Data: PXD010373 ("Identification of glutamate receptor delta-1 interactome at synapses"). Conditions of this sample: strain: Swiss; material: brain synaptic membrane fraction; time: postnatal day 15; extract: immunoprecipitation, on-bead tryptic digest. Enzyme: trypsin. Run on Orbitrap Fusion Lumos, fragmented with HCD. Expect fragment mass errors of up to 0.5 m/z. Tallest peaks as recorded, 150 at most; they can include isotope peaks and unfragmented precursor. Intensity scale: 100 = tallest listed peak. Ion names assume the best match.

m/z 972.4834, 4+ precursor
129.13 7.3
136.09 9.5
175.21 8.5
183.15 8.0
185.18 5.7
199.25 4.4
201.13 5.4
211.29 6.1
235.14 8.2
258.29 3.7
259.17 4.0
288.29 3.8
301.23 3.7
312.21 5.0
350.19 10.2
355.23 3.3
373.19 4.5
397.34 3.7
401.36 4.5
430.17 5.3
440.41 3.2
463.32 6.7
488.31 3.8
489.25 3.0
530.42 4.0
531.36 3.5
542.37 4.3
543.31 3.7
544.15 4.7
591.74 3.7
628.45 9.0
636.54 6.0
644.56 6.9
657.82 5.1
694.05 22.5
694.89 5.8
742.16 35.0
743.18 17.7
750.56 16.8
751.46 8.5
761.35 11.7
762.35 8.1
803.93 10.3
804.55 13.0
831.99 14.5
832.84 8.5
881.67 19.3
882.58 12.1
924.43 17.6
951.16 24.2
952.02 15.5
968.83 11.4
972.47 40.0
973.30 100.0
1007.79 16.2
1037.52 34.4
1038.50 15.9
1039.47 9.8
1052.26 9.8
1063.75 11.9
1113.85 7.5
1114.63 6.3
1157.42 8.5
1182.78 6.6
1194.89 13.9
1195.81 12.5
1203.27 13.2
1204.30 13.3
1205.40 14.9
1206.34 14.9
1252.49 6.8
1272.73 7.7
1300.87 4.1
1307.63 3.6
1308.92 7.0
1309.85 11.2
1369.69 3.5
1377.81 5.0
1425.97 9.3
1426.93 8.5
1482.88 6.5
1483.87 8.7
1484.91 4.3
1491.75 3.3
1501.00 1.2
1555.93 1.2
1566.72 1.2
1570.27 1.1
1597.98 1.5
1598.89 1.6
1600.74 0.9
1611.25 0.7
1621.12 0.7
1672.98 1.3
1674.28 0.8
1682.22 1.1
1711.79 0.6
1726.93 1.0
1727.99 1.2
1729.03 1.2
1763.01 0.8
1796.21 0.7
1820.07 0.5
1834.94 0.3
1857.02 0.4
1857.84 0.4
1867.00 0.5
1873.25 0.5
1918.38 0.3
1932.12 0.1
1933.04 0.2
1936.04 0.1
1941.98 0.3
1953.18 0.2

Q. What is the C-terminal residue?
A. Arginine, i.e. R.

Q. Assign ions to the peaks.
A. 136.09: imm Y, 175.21: y1+, 201.13: y3++, 258.29: b2+, 288.29: y2+, 355.23: b3-H2O+, 373.19: b3+, 401.36: y3+, 488.31: b4+, 530.42: y4+, 544.15: y8++, 636.54: b11++, 694.05: b12++, 742.16: y12++, 750.56: b13++, 761.35: b7+, 831.99: b14++, 881.67: b15++, 924.43: b8+, 951.16: y24+++, 1037.52: b9+, 1038.50: b9+ iso1, 1063.75: y18++, 1194.89: y20++, 1203.27: b21++, 1272.73: y10+, 1308.92: y22++, 1369.69: b12-NH3+, 1425.97: y24++, 1482.88: y12+, 1597.98: y13+, 1598.89: y13+ iso1, 1726.93: y14+, 1727.99: y14+ iso1

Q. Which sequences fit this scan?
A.
- TRDDSADYIPHDIYVIGTQEDPLGEKEWLELLR [99%]

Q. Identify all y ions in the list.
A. y1, y2, y3, y4, y8, y10, y12, y13, y14, y18, y20, y22 and y24.

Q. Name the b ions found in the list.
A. b2, b3, b4, b7, b8, b9, b11, b12, b13, b14, b15 and b21.

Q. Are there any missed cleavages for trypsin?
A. Missed cleavages: 2; C-terminal to R2 and K26.

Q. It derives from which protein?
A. Phosphatidylinositol 3,4,5-trisphosphate 5-phosphatase 1 (Inpp5d, Q9ES52), residues 437 to 469.